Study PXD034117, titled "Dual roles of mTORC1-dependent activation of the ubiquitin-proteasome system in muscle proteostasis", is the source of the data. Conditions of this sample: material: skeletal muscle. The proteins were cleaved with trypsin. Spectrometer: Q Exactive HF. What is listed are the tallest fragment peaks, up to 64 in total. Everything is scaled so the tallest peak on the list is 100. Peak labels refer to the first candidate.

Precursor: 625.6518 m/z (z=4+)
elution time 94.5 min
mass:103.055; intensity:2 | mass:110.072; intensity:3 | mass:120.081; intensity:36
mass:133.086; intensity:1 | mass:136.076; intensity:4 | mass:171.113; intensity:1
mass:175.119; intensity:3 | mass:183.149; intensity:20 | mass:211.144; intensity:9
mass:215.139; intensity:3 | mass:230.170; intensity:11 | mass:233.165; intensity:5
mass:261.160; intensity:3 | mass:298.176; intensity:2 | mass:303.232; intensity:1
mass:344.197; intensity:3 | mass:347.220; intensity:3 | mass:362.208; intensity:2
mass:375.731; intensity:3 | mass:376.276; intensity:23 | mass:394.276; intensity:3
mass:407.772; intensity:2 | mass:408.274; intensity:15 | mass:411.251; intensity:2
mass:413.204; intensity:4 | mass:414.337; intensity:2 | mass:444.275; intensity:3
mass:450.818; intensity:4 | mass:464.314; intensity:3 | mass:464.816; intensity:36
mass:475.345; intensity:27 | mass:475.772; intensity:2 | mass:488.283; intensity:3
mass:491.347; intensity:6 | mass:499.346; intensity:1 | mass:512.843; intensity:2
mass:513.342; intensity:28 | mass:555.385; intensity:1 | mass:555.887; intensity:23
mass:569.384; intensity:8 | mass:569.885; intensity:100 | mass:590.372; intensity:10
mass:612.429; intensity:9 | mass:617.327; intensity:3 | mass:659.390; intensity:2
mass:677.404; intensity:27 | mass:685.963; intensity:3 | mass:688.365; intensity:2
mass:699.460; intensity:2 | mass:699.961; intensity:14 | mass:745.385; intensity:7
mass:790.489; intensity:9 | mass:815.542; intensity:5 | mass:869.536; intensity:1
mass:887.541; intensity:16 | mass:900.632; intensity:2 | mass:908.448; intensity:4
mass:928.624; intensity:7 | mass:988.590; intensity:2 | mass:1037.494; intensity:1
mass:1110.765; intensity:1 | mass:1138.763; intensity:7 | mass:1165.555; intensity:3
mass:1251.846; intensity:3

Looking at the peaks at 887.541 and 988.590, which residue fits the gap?
Difference 101.049, in line with threonine (T) (residue mass 101.048).

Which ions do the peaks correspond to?
b6++ 569.885 | immonium F 120.081 | b4++ 464.816 | b5++ 513.342 | y4 677.404 | y2 475.345 | y1 376.276 | int(LP-CO) 183.149 | y6 887.541 | b3++ 408.274 | b8++ 699.961 | whole tag 230.170 | y3 590.372 | int(LP) 211.144 | y5 790.489 | b6 1138.763 | b4 928.624 | b3 815.542 | int(IF-CO) 233.165 | int(PLSD) 413.204 | b7 1251.846 | int(IT) 215.139 | y6++ 444.275 | int(IF) 261.160 | int(FIT-H2O) 344.197 | y4-H2O 659.390 | a4 900.632 | y7 988.590 | int(PLS) 298.176 | int(FIT) 362.208 | a6 1110.765 | y6-H2O 869.536

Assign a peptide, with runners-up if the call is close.
#1 (+229.16)-VK(+229.16)ELPLIFITPLSDVK(+229.16), 99%

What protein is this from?
Titin (Ttn, A2ASS6), residues 13624 to 13639.

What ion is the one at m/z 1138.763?
m/z 1138.763 is labelled b6, which refers to the first 6 residues (VKELPL), charge 1+.

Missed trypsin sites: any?
1 missed, following K2.

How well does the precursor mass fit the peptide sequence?
With a calculated m/z of 625.6497, the error comes to +3.4 ppm.